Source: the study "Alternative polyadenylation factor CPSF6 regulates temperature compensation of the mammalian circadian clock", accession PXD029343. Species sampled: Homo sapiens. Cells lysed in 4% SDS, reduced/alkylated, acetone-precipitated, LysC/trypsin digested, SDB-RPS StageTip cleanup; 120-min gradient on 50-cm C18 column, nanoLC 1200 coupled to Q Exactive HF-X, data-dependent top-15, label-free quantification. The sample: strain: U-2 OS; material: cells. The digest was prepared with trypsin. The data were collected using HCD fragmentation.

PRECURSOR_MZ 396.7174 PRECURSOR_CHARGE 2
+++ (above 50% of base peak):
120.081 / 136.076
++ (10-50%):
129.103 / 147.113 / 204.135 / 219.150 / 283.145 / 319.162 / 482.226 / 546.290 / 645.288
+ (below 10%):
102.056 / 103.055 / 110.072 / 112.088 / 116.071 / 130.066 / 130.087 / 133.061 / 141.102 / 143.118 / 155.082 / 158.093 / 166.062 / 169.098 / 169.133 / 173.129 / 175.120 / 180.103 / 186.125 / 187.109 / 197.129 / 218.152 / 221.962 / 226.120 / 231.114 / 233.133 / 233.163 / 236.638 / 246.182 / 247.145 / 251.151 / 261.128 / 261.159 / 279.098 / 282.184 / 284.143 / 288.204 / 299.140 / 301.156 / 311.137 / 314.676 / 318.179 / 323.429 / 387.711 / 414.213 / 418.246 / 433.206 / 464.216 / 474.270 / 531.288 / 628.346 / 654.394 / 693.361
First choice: VFNLDGK, probability 0.99
Modifications: none
Molecular formula: C36H57N9O11
Precursor error: +3.1 ppm
Share of listed intensity explained: 48%
Bond coverage: 5 of 6
Source protein: tRNA (guanine(37)-N(1))-methyltransferase (TRMT5, Q32P41)
Taxon: Homo sapiens
Neutral mass: 791.420 Da
Ion assignments: 120.081 (imm. F), 204.135 (y2), 129.103 (y1-18), 219.150 (a2), 147.113 (y1), 319.162 (y3), 546.290 (y5), 130.087 (y1-17), 693.361 (y6), 186.125 (y2-18), 247.145 (b2), 474.270 (b4), 187.109 (y2-17), 387.711 (parent-18^2+)